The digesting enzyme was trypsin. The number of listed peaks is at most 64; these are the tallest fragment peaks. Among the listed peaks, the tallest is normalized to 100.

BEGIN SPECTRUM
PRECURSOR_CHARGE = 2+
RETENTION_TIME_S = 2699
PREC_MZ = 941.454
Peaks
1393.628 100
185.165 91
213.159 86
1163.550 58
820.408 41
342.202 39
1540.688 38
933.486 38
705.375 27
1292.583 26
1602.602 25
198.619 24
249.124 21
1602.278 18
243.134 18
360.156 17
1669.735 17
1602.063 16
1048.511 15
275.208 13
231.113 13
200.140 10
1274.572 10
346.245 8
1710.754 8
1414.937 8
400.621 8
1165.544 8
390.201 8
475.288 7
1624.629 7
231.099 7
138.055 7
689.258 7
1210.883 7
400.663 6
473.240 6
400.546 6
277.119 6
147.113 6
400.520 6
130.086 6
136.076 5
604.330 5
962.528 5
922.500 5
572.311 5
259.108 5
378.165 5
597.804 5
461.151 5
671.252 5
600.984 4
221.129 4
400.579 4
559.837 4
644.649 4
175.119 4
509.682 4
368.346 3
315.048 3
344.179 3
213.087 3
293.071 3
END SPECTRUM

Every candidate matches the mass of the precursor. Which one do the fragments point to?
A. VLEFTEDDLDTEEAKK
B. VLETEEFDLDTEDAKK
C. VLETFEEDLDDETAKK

A. Matched b and y ions: 16 for A, 8 for B and 9 for C.

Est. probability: 99%
Marked peaks: {"y1": 147.113, "y2": 275.208, "y3": 346.245, "y4": 475.288, "y5": 604.330, "y6": 705.375, "y7": 820.408, "y8": 933.486, "y9": 1048.511, "y10": 1163.550, "y11": 1292.583, "y12": 1393.628, "y13": 1540.688, "y14": 1669.735, "b2": 213.159, "b3": 342.202, "y1-NH3": 130.086, "y11-H2O": 1274.572, "b5-H2O": 572.311, "a2": 185.165, "int(AK)": 200.140, "int(TE-H2O)": 213.087, "int(FT-CO)": 221.129, "int(TE)": 231.099, "int(FT-H2O)": 231.113, "int(LE)": 243.134, "int(FT)": 249.124, "int(EF-H2O)": 259.108, "int(EF)": 277.119, "int(EFT-H2O)": 360.156, "int(EFT)": 378.165, "int(LEF)": 390.201, "int(TEDD)": 461.151}